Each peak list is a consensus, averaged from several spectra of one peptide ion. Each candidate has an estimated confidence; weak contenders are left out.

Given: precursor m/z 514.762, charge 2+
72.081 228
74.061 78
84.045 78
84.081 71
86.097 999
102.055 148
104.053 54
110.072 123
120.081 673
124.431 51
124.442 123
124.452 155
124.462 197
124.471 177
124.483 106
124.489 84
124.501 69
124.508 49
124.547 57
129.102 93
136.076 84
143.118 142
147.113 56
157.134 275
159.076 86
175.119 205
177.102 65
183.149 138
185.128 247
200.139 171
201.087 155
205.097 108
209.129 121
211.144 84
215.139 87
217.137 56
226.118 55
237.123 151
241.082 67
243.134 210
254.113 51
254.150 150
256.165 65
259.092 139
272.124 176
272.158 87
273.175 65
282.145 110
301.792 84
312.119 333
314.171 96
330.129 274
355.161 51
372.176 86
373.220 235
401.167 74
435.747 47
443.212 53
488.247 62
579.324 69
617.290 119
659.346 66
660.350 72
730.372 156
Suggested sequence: FGGSTGAIYR
Assignment confidence: very likely, 90%
Modified residues: none
Formula: C46H69N13O14
Calculated monoisotopic mass: 1027.5087 Da
Bonds covered: 3 of 9
Peaks accounted for: 175.12 = y1, 579.32 = y5, 205.10 = b2, 177.10 = a2, 74.06 = Imm-T, 86.10 = Imm-L/I, 120.08 = Imm-F, 136.08 = Imm-Y

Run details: The sample material stems from Escherichia coli. Fragmentation = HCD.